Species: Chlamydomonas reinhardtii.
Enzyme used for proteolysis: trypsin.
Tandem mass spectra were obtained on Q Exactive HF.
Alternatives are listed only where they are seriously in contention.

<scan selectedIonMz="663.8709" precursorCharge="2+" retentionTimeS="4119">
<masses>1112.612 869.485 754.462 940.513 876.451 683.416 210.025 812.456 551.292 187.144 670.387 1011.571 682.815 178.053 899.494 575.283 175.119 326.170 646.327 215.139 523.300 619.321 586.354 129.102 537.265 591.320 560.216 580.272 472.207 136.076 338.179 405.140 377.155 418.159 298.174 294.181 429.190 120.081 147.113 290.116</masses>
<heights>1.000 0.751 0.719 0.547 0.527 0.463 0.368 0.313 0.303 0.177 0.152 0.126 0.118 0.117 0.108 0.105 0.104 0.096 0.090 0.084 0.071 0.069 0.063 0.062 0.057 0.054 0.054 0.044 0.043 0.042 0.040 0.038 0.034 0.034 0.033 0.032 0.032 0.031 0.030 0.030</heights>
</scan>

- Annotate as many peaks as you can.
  [(1112.612, "y11"), (869.485, "y8"), (754.462, "y7"), (940.513, "y9"), (683.416, "y6"), (187.144, "a2"), (1011.571, "y10"), (175.119, "y1"), (215.139, "b2"), (298.174, "b3-H2O")]

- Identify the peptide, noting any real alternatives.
  * TITAADAPQVLAR, very high, 99%